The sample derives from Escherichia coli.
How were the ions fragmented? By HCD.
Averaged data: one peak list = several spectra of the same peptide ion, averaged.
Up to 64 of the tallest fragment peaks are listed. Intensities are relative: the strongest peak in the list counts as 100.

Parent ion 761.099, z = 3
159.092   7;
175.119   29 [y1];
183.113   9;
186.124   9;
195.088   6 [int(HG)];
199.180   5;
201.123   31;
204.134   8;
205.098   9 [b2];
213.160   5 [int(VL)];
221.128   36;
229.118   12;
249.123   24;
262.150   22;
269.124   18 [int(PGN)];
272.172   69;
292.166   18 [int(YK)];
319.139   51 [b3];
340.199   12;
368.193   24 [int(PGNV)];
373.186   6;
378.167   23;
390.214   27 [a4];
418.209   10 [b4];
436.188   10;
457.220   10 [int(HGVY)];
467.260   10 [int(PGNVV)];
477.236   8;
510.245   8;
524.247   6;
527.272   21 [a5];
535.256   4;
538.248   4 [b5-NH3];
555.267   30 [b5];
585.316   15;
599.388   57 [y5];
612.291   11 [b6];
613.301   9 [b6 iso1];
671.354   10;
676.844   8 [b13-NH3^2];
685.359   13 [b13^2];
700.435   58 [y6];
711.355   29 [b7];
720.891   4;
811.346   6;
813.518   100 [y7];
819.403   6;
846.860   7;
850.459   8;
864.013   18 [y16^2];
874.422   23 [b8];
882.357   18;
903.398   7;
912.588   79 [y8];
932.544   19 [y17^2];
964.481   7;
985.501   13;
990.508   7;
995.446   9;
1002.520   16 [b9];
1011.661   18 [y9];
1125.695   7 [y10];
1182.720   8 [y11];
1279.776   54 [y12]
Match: FGNVHGVYKPGNVVLTPTILR (99%)
Mods: none; Molecular formula: C106H169N29O27; Intensity explained: 65%; Backbone bonds with an ion: 16 of 20; Protein: Fructose-bisphosphate aldolase class 2 (fbaA, P0AB71); Residues: 223-243; Taxon: Escherichia coli; Order taken from the database: F1-G2, P17-L20